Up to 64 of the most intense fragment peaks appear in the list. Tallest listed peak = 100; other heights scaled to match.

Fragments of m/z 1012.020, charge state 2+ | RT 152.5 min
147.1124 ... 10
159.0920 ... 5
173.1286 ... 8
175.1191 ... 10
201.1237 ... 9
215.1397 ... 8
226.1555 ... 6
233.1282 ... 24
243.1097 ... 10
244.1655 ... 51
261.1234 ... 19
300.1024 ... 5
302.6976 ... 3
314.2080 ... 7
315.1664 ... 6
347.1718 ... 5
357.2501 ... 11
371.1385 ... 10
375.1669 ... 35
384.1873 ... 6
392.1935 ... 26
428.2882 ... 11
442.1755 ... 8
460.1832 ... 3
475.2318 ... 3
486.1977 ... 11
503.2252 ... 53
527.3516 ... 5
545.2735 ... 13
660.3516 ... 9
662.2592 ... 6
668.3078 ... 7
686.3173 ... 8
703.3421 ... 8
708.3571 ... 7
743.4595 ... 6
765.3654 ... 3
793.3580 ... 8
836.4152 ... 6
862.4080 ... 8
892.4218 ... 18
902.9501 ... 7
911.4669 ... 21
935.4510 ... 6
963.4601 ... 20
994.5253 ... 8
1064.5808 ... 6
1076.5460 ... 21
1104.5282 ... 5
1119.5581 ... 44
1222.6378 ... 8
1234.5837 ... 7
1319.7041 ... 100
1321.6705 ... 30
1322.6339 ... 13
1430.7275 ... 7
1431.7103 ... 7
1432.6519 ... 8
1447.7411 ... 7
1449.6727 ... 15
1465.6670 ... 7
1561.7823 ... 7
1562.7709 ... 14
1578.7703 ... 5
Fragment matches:
- 147.1124: y1
- 244.1655: y2
- 357.2501: y3
- 428.2882: y4
- 527.3516: y5
- 1064.5808: y9
- 1222.6378: y11
- 1319.7041: y12
- 660.3516: y12 2+
- 1447.7411: y13
- 1561.7823: y14
- 911.4669: y16 2+
- 201.1237: b2
- 703.3421: b6
- 226.1555: y2-H2O
- 1430.7275: y13-NH3
- 902.9501: y16-NH3 2+
- 686.3173: b6-NH3
- 173.1286: a2
- 314.2080: internal TLV
- 375.1669: internal PYN
- 384.1873: internal QPGT
- 503.2252: internal PYNQ
Best hit: SLPYNQPGTC(cam)YTLVALPK at M+1 - strong, 90%
Monoisotopic mass: 2021.0292 Da
Explained intensity: 47%
Cleavages seen: 11 of 17
From protein: Coatomer subunit gamma-1 (COPG1, Q9Y678)
Organism: Homo sapiens

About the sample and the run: Organism(s): Homo sapiens. Sample conditions: strain: OVISE; material: cultured cells; genotype: ARID1A mutant with tet-inducible wild-type ARID1A; treatment: vehicle (DMSO); time: 96 h; medium: RPMI 1640 with 10% fetal calf serum. Digestion: trypsin. Frag. method: HCD.